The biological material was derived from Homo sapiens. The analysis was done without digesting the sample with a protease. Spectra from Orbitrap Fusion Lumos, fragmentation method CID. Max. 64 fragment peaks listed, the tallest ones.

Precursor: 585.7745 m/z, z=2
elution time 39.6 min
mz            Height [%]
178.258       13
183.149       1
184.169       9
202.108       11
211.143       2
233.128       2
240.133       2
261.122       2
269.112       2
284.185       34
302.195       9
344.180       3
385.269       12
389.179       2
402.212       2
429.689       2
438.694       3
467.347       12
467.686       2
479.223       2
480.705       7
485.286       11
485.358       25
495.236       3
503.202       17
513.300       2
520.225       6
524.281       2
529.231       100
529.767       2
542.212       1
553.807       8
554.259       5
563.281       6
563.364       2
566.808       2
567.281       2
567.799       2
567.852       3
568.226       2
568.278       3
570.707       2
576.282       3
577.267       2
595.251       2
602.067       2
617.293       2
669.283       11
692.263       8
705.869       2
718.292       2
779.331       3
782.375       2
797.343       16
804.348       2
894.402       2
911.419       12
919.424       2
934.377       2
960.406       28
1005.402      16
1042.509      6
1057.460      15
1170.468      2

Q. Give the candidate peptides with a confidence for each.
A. IPYQDRESY
Chance of being right: 99%

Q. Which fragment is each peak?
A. 269.112 = y2; 554.259 = y4; 669.283 = y5; 797.343 = y6; 960.406 = y7; 480.705 = y7++; 1057.460 = y8; 529.231 = y8++; 211.143 = b2; 617.293 = b5; 495.236 = b8++; 779.331 = y6-H2O; 520.225 = y8-H2O++; 183.149 = a2; 577.267 = parent-NH3++; 233.128 = internal PY-CO; 261.122 = internal PY; 389.179 = internal PYQ